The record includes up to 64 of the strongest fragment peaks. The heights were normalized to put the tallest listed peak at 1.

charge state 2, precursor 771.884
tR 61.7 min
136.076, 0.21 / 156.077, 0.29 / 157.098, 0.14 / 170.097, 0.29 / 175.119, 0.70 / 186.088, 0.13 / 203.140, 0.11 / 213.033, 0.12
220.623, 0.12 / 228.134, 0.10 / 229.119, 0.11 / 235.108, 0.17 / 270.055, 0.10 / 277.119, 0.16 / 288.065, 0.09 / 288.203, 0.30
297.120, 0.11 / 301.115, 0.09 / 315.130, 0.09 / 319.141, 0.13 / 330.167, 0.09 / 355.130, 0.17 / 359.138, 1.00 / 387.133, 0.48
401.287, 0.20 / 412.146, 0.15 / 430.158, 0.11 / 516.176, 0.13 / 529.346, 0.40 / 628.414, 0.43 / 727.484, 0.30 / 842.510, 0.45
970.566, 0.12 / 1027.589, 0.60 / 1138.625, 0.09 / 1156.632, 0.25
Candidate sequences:
1. C[Pyro-carbamidomethyl]SGVEGQDVVQLLR: 0.75
Marked peaks: a4 = 359.138, y1 = 175.119, y9 = 1027.589, b4 = 387.133, y7 = 842.510, y5 = 628.414, y4 = 529.346, y2 = 288.203, y6 = 727.484, y10 = 1156.632, y3 = 401.287, internal GV = 157.098, internal GQ = 186.088, b5 = 516.176, b2-H2O = 213.033, y8 = 970.566, internal VE = 229.119, internal EGQ-H2O = 297.120, internal EGQD = 430.158, internal VQ = 228.134, b3-H2O = 270.055, y10-H2O = 1138.625, b3 = 288.065, internal EGQ = 315.130, internal GQD = 301.115

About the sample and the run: The origin of the sample is Equus caballus. Synovial fluid treated with hyaluronidase, low-abundance proteins enriched with ProteoMiner beads, on-bead trypsin digestion with RapiGest; nano-LC C18 2 h gradient, Q Exactive HF positive DDA top12 HCD; Progenesis QI label-free quantification. Experimental condition: material: synovial fluid; health: healthy; collection: post mortem, abattoir; extract: ProteoMiner low-abundance protein enrichment, on-bead tryptic digest. Enzymatic digestion was performed using trypsin.